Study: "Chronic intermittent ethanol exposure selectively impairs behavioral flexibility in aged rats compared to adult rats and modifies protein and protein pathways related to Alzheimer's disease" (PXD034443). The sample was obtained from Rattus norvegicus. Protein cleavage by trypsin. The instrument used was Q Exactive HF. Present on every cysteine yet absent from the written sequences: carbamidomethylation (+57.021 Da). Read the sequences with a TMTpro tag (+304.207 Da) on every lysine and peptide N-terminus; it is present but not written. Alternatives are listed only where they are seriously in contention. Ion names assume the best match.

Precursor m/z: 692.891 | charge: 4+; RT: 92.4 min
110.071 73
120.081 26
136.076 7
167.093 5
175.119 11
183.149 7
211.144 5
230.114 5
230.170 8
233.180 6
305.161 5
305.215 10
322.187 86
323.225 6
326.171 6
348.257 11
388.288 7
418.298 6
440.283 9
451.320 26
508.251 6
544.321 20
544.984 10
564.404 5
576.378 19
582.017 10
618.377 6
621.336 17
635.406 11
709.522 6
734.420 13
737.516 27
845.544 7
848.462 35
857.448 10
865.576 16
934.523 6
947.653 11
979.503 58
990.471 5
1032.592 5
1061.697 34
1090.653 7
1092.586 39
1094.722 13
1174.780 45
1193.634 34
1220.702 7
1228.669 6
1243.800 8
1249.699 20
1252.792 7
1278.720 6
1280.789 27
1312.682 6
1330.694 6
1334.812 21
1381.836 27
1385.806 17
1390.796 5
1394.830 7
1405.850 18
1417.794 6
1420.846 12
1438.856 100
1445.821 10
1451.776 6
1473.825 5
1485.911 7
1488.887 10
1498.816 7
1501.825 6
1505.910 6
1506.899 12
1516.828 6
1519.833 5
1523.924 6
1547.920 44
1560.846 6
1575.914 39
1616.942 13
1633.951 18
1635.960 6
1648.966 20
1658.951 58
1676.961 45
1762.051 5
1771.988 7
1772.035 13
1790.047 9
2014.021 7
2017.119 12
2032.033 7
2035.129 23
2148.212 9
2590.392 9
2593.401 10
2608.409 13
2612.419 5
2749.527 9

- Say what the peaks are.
  175.119 y1+ +R
322.187 y2+ +F
508.251 y4+ +AD
621.336 y5+ +L
734.420 y6+ +L
848.462 y7+ +N
979.503 y8+ +M
1092.586 y9+ +I
1193.634 y10+ +T
1330.694 y11+ +H
2032.033 y18+
737.516 b1+ +K
947.653 b3+ +PL
1094.722 b4+ +F
576.378 b5++ +G
1280.789 b6+ +E
1381.836 b7+ +T
1438.856 b8+ +G
1575.914 b9+ +H
1676.961 b10+ +T
1790.047 b11+ +I
2035.129 b13+ +MN
2148.212 b14+ +L
305.161 y2-NH3+
1312.682 y11-H2O+
2014.021 y18-H2O+
1420.846 b8-H2O+
1658.951 b10-H2O+
1772.035 b11-H2O+
2017.119 b13-H2O+
709.522 a1+
1252.792 a6+
1547.920 a9+
1648.966 a10+
1762.051 a11+
183.149 int(PL-CO)
211.144 int(PL)
110.071 imm H
120.081 imm F
305.215 tag ion

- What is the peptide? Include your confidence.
  1) KPLFGETGHTIMNLLADFR [near certain, 99%]

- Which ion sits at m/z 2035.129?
  m/z 2035.129 is due to b13+, that is, the first 13 residues (KPLFGETGHTIMN), charge 1+.

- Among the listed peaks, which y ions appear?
  y1, y2, y4, y5, y6, y7, y8, y9, y10, y11 and y18.